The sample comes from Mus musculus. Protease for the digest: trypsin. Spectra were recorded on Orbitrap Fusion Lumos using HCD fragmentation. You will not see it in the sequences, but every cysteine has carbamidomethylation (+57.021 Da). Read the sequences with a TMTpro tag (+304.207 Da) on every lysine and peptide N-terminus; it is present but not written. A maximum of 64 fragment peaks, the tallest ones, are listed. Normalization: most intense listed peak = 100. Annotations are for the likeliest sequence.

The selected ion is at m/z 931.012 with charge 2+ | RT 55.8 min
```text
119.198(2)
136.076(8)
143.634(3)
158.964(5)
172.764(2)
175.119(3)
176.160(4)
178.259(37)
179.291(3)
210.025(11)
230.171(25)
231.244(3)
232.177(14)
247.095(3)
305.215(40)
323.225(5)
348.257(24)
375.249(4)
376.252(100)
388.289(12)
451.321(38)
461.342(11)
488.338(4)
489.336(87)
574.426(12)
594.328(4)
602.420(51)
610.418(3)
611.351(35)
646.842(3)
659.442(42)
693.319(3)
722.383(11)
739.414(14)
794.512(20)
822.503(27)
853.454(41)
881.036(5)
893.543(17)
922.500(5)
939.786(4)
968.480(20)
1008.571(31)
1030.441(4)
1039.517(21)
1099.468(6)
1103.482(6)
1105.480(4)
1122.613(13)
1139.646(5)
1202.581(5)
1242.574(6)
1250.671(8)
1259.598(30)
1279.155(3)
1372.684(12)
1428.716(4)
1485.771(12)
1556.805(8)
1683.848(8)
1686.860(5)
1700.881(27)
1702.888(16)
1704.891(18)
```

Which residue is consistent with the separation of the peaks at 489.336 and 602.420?
Observed 113.084, residue mass 113.084, matched to leucine or isoleucine (L/I).

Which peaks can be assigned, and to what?
451.321 -> y1; 611.351 -> y2; 739.414 -> y3; 853.454 -> y4; 968.480 -> y5; 1039.517 -> y6; 1202.581 -> y7; 1259.598 -> y8; 1372.684 -> y9; 1485.771 -> y10; 376.252 -> b1; 489.336 -> b2; 602.420 -> b3; 659.442 -> b4; 822.503 -> b5; 893.543 -> b6; 1008.571 -> b7; 1122.613 -> b8; 1250.671 -> b9; 594.328 -> y2-NH3; 722.383 -> y3-NH3; 1242.574 -> y8-NH3; 348.257 -> a1; 461.342 -> a2; 574.426 -> a3; 794.512 -> a5; 922.500 -> precursor-NH3^2+; 136.076 -> Imm-Y; 305.215 -> intact tag

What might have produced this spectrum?
* ALLGYADNQCK: 0.99

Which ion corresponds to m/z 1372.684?
Identity of m/z 1372.684: y9 - the last 9 residues (LGYADNQCK), charge 1+.